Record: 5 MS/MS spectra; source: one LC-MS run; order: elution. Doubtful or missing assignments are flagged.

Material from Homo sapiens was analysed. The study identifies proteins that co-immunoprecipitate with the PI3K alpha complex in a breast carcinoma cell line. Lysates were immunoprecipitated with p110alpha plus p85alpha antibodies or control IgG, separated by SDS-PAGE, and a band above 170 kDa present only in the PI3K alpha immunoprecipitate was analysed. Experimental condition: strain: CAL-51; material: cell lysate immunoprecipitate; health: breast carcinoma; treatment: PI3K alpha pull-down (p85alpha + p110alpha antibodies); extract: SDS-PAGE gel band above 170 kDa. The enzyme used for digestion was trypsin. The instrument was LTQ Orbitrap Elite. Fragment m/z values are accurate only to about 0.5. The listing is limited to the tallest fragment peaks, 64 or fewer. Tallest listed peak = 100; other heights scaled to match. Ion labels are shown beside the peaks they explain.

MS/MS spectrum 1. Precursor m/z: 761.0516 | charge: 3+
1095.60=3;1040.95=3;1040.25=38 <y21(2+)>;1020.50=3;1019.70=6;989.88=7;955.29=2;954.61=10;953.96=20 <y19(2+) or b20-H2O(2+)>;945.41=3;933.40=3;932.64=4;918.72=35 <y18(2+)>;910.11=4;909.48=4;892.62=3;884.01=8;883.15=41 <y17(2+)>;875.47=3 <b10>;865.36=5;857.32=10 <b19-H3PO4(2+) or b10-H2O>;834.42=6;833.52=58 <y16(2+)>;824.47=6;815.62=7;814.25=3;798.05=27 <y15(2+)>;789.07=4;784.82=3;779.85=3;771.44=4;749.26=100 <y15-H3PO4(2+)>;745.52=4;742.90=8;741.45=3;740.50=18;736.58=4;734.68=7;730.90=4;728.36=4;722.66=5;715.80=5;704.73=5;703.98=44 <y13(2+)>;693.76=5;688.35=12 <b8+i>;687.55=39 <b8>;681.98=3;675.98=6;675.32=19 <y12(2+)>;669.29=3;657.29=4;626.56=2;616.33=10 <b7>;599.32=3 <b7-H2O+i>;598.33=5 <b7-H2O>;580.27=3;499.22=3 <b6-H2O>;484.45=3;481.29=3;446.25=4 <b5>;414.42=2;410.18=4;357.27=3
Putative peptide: TTTAAAVASTGPSSRS(+79.97)PSTLLPK
Certainty: uncertain, 60%
Also possible: TTTAAAVASTGPSSRSPS(+79.97)TLLPK - outside chance, 15%; TTTAAAVASTGPSS(+79.97)RSPSTLLPK - outside chance, 10%

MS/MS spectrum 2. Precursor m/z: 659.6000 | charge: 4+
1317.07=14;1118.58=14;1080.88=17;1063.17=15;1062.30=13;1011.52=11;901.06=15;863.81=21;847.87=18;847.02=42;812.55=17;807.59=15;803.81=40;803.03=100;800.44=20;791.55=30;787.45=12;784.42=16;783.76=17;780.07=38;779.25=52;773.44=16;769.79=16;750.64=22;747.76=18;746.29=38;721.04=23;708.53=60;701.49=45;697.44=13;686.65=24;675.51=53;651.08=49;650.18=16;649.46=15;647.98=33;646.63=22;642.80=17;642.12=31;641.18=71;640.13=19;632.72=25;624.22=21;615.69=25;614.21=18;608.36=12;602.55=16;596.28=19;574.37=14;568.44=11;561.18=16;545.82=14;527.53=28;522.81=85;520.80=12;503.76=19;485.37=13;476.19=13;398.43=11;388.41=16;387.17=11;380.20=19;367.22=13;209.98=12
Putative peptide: unknown

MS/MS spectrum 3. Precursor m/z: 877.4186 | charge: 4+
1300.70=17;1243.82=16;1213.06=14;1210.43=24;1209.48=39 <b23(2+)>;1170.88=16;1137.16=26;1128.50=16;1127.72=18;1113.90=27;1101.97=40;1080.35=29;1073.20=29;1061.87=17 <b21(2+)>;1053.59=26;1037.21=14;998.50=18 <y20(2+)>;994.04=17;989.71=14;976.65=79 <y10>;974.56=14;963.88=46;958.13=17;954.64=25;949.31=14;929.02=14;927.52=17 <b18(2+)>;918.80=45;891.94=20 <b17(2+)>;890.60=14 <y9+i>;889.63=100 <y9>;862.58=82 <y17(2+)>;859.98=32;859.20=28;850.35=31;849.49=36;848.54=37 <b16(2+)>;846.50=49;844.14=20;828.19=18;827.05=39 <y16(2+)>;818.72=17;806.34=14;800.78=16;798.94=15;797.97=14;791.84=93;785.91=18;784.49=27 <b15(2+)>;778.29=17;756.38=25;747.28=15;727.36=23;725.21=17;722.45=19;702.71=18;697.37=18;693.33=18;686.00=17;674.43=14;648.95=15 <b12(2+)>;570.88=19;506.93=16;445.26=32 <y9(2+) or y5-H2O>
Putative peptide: GISEDSHLESLQDVGQSAAPTFM(+15.99)ISPETVTGTGK via the M+1 peak
Certainty: favoured, 80%

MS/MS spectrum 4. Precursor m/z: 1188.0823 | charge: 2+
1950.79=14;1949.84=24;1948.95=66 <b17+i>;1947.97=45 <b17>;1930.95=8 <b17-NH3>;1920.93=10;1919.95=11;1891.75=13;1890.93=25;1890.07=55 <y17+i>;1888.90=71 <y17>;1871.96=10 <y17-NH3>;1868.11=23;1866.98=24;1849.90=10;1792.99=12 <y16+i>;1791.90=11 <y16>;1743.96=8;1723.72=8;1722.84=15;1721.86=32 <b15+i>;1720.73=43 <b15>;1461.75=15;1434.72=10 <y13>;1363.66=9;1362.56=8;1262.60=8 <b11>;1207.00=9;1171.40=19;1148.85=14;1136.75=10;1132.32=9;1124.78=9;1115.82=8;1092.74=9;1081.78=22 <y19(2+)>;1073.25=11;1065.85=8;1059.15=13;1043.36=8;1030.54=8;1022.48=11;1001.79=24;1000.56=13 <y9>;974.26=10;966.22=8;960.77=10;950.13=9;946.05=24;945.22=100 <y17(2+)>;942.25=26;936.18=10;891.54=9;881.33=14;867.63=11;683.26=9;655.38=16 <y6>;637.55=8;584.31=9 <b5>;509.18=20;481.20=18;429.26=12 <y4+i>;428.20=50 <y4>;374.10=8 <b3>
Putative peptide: NVC(+57.02)LPPEMEVALTEDQVPALK with a sodium ion in place of a proton (+21.982 Da) (unlocalised)
Certainty: probable, 90%

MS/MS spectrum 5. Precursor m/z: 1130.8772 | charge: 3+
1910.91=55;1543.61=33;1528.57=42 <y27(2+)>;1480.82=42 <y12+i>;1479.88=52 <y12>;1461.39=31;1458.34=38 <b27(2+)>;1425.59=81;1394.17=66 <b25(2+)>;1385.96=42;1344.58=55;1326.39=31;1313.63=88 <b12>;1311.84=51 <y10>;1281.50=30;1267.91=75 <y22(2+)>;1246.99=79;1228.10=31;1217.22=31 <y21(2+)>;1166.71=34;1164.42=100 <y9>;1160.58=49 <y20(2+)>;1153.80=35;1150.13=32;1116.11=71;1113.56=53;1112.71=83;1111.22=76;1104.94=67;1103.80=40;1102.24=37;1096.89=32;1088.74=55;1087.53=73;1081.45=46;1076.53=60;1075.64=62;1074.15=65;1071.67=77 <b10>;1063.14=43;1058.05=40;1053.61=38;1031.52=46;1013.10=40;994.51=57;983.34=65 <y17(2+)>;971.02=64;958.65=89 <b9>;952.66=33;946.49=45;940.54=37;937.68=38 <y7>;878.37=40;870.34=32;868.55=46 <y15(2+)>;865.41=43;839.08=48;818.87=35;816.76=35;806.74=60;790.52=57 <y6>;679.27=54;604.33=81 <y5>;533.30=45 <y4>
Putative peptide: ATYATSDFTLLELNN(+0.98)AANPAFNLFWAGWDR
Certainty: outside chance, 35%
Also possible: ATYATSDFTLLELN(+0.98)NAANPAFNLFWAGWDR - outside chance, 20%; ATYATSDFTLLELNNAAN(+0.98)PAFNLFWAGWDR - outside chance, 15%; ATYATSDFTLLELNNAANPAFNLFWAGWDR via the M+1 peak - outside chance, 15%